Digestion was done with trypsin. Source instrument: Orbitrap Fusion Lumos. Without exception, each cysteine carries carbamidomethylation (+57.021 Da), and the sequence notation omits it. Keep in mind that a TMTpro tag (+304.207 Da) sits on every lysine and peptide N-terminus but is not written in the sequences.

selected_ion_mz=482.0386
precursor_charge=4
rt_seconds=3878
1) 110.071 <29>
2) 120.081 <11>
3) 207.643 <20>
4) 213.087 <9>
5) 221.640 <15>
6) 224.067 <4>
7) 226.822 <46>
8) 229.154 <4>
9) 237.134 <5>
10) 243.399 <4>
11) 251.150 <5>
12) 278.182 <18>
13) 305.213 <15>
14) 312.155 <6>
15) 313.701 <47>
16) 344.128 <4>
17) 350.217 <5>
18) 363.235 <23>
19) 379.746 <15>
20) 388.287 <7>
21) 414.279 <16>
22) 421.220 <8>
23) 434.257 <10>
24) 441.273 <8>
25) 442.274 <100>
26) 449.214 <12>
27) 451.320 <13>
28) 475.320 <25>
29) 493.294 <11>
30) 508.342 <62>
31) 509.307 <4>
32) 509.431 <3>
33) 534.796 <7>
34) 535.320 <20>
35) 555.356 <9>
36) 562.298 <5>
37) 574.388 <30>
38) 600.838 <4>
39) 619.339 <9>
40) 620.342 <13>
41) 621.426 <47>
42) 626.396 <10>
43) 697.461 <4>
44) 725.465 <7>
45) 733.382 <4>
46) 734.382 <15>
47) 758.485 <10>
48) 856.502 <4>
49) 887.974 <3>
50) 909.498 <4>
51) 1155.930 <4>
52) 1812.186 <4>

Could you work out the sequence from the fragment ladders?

From precursor m/z 482.0386 and charge 4+, the neutral mass comes to 1924.125 Da.

y series (read from the C-terminus; start 19.018, water plus a proton):
y1 451.320: +432.302 = K(+304.21)
y2 508.342: +57.022 = G
y3 621.426: +113.084 = L/I
y4 758.485: +137.059 = H
Subtracting the last y ion from MH+: 1166.65 = an unread stretch

From a start of one proton (1.007), the b ions read from the N-terminal end:
b1 442.274: +441.267 = H with the terminal +304.21
b2 555.356: +113.082 = L/I
b3 626.396: +71.040 = A
b4 725.465: +99.069 = V
b5 856.502: +131.037 = M

Between the cleavages of b 856.502 and y 758.485, by the precursor mass: 311.15 = an unread stretch

Putting the steps together: HLAVM{311.15}HLGK. This is not a full sequence. Any L could be I.

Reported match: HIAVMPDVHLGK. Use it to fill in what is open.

311.15: PDV, 311.148 by calculation
Whole peptide: calculated 1924.121 Da, measured 1924.125.

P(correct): 0.99
Peaks accounted for:
442.274 → b1
508.342 → y2
313.701 → b3(2+)
621.426 → y3
110.071 → immonium H
363.235 → b4(2+)
535.320 → y7(2+)
278.182 → b2(2+)
414.279 → a1
305.213 → whole tag
221.640 → b1(2+)
379.746 → y4(2+)
451.320 → y1
449.214 → PDVH internal
758.485 → y4
626.396 → b3
213.087 → PD internal
555.356 → b2
534.796 → b7(2+)
725.465 → b4
312.155 → PDV internal
237.134 → VH internal
350.217 → VHL internal
562.298 → PDVHL internal
251.150 → HL internal
856.502 → b5
600.838 → y8(2+)
344.128 → MPD internal